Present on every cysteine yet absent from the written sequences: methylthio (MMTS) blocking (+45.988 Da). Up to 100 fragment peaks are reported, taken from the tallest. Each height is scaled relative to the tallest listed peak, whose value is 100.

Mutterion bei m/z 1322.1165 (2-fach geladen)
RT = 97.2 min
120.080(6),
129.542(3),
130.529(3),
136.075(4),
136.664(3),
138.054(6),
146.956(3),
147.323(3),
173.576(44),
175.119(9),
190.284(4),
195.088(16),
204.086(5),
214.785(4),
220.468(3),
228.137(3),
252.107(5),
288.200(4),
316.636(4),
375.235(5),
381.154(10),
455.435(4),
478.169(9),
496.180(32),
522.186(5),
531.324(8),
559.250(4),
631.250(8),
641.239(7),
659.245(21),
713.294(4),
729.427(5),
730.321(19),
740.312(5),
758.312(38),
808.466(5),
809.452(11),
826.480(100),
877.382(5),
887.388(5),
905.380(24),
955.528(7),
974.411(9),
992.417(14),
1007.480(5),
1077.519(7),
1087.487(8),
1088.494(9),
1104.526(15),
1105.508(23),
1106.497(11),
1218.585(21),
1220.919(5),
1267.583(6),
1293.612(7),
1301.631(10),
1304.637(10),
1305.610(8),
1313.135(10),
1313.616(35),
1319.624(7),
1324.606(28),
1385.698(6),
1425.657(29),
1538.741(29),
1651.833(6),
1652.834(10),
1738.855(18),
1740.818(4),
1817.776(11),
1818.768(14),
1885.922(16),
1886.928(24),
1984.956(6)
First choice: HGGEDYVFSLLTGYCEPPTGVSLR [99%]
Chemical formula: C117H175N29O37S2
Monoisotopic mass: 2642.2145 Da
Bond coverage: 20 of 23
Organism: Mus musculus
Neutral mass: 2642.218 Da
Explained peaks:
y1+	175.119
y2+	288.200
y3+	375.235
y5+	531.324
y7+	729.427
y8+	826.480
y9+	955.528
y10+	1104.526
y11+	1267.583
y12+	1324.606
y13+	1425.657
y14+	1538.741
y15+	1651.833
y16+	1738.855
y17+	1885.922
b2+	195.088
b3+	252.107
b4+	381.154
b5+	496.180
b6+	659.245
b7+	758.312
b8+	905.380
b9+	992.417
b10+	1105.508
b11+	1218.585
b12+	1319.624
b16+	1817.776
y8-H2O+	808.466
y8-NH3+	809.452
b5-H2O+	478.169
b6-H2O+	641.239
b7-H2O+	740.312
b9-H2O+	974.411
b10-H2O+	1087.487
b12-H2O+	1301.631
a6+	631.250
a7+	730.321
a8+	877.382
p-NH3++	1313.616
Imm-F	120.080
Imm-Y	136.075
b10-H2O+ isotope	1088.494
y15+ isotope	1652.834
b16+ isotope	1818.768
y17+ isotope	1886.928

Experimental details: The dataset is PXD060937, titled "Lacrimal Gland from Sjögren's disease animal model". Sample: Mus musculus. Experimental condition: material: lacrimal gland; strain: NOR/LtJ (NOD-derived); health: Sjögren's disease model (dry eye); time: 38 weeks of age; extract: urea lysate, S-Trap tryptic digest. Proteolytic enzyme: trypsin. Spectra were recorded on Orbitrap Fusion ETD using HCD fragmentation.